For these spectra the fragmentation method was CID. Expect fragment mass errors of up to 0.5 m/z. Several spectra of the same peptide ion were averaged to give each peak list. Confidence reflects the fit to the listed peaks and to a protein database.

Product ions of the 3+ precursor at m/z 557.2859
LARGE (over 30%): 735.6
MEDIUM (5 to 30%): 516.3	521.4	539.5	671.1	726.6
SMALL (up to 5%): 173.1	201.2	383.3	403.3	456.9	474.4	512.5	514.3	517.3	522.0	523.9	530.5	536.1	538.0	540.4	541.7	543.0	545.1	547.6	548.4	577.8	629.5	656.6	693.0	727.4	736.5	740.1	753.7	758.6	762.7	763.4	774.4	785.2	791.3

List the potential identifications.
TVEWLHLSDDDIVK [0.99]

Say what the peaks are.
735.6 is y12^2; 726.6 is y12-18^2; 521.4 is y9^2; 671.1 is y11^2; 516.3 is b4; 577.8 is y10^2; 173.1 is a2; 629.5 is b5; 201.2 is b2; 785.2 is y13^2; 517.3 is b4 isotope